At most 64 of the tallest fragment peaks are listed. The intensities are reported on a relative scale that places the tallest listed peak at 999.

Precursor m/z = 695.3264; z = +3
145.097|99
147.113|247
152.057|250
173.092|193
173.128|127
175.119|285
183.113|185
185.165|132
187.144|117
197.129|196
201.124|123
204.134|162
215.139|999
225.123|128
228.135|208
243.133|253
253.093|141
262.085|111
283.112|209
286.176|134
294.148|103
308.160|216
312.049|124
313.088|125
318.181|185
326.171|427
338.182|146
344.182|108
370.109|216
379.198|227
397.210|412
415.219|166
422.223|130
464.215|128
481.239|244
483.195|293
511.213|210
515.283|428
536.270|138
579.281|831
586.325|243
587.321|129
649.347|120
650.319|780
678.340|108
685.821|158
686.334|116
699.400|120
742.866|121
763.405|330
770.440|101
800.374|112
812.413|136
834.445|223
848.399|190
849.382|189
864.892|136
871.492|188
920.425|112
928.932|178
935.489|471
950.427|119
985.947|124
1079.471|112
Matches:
- LNQEDDRC[+57.0215]QLYLNSSTK: fairly high
Mods: carbamidomethylation on C8
Mass error: -3.2 ppm
Share of listed intensity explained: 14%
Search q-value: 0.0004
Source protein: Cullin-1 (cul-1, Q17389)
Annotated peaks: {"y1": 147.11, "b2": 228.14, "b3-H2O": 338.18, "y4": 422.22, "y5": 536.27, "y6": 649.35, "y12²⁺": 742.87, "y13²⁺": 800.37, "y7": 812.41, "y14²⁺": 864.89, "y15-NH3²⁺": 920.43, "y15²⁺": 928.93, "y16²⁺": 985.95}

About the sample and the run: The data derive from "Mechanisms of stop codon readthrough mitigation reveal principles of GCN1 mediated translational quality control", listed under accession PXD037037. Species in the dataset: Caenorhabditis elegans and Homo sapiens. Proteolysis was carried out with trypsin. Instrument: Q Exactive HF, HCD.